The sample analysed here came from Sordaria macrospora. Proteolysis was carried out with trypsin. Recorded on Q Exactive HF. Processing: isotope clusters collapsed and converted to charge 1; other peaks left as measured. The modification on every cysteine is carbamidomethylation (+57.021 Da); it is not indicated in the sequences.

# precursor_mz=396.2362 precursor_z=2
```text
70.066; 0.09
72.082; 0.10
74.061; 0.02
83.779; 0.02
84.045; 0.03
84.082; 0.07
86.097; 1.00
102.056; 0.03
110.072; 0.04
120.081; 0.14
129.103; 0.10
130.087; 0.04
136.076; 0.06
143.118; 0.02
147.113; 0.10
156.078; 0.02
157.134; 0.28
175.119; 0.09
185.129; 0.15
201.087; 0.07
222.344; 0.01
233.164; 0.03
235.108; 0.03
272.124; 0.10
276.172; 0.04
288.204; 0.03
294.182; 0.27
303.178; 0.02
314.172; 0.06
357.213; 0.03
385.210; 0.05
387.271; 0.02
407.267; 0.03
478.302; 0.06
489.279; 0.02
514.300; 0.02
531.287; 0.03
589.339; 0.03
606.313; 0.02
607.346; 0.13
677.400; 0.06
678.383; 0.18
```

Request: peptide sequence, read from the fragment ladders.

The neutral mass of the precursor (m/z 396.2362, 2+) is 790.458 Da.

From a start of water plus a proton (19.018), the y ions read from the C-terminal end:
y1 147.113: +128.095 = K
y2 294.182: +147.069 = F
y3 407.267: +113.085 = L/I
y4 478.302: +71.035 = A
y5 607.346: +129.044 = E
y6 678.383: +71.037 = A
The last y ion falls 113.08 short of MH+, which corresponds to L/I

b series read N-terminus first; origin at a proton (1.007):
b2 185.129: +184.122 = maybe A + L/I; order not shown
b3 314.172: +129.043 = E
b4 385.210: +71.038 = A
Subtract the last b ion from the whole peptide (MH+, less water): 388.24 = a stretch of undetermined residues

Spectrum assigned to LAEAIFK (calc. 790.459 Da). The mass differences alone cannot distinguish L from I.

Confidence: firm, 99%
Interpreted peaks:
* 84.045 = immonium E-18
* 84.082 = immonium K-17
* 86.097 = immonium L/I
* 102.056 = immonium E
* 120.081 = immonium F
* 129.103 = y1-18
* 130.087 = y1-17
* 147.113 = y1
* 157.134 = a2
* 185.129 = b2
* 201.087 = internal AE
* 272.124 = internal AEA
* 276.172 = y2-18
* 294.182 = y2
* 314.172 = b3
* 357.213 = a4
* 385.210 = b4
* 407.267 = y3
* 478.302 = y4
* 589.339 = y5-18
* 607.346 = y5
* 678.383 = y6